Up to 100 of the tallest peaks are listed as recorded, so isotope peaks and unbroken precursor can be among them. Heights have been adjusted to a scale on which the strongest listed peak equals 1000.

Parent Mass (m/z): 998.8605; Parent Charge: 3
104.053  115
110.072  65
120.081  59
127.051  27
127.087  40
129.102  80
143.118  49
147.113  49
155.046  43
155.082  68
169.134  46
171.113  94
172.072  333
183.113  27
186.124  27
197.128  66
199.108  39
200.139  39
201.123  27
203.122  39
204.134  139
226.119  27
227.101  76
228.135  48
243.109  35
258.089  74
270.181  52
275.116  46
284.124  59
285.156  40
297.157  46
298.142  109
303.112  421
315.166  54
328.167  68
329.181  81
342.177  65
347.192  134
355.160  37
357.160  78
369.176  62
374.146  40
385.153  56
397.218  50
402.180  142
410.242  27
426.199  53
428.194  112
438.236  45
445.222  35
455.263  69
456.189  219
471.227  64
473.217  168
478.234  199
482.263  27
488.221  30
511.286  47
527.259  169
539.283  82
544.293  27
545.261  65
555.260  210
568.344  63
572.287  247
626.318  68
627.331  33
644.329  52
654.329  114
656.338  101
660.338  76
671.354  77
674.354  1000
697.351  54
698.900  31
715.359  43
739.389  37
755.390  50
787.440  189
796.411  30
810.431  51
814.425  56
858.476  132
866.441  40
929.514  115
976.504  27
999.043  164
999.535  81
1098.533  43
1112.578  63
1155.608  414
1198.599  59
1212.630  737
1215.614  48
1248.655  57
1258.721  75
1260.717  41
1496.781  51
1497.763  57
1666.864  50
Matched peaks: y1 = 147.113, y2 = 204.134, y3 = 347.192, y4 = 478.234, y6 = 674.354, y7 = 787.440, y8 = 858.476, y9 = 929.514, y11 = 1155.608, y12 = 1212.630, y15 = 1496.781, b2 = 172.072, b3 = 303.112, b4 = 402.180, b5 = 473.217, b6 = 572.287, b7 = 671.354, b13 = 1215.614, y1-H2O = 129.102, y2-H2O = 186.124, y3-H2O = 329.181, y6-H2O = 656.338, b2-NH3 = 155.046, b4-NH3 = 385.153, b5-NH3 = 456.189, b6-NH3 = 555.260, b7-NH3 = 654.329, b12-H2O = 1098.533, a3 = 275.116, a5 = 445.222, a6 = 544.293, GP-CO internal = 127.087, VA-CO internal = 143.118, GP internal = 155.082, PV-CO internal = 169.134, VA internal = 171.113, VT-H2O internal = 183.113, PV internal = 197.128, PE-CO internal = 199.108, NI-CO internal = 200.139, VT internal = 201.123, PE internal = 227.101, NI internal = 228.135, VAV internal = 270.181, GPE internal = 284.124, LGN internal = 285.156, PEA internal = 298.142, PVM internal = 328.167, GLGN internal = 342.177, GPEA internal = 355.160, PEAA internal = 369.176, PVME(me) internal = 471.227, PEAAL internal = 482.263, imm(M) = 104.053
Putative peptide: GNMVAVVTDGTAVLGLGNIGPEAALPVME(me)GK
Posterior probability: 0.90
Modifications: methylation on E29
Formula: C130H220N34O42S2
Calculated mass: 2993.5566 Da
Error: +1.0 ppm
Share of listed intensity explained: 73%
Bond coverage: 18 of 30
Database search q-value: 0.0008
Protein match: Bifunctional malic/malolactic enzyme (ytsJ, O34962)
Protein positions: 61-91
Organism: Bacillus subtilis
Precursor neutral mass: 2993.560 Da
Stretches of unproven order: G1-N2, T8-V13, L14-L16, G17-I19, P21-E22, P26-V27

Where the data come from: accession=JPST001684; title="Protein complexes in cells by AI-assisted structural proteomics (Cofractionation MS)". The sample comes from Bacillus subtilis subsp. subtilis str. 168. Experimental condition: strain: 168. Digest: trypsin. Analysis was carried out on Q Exactive.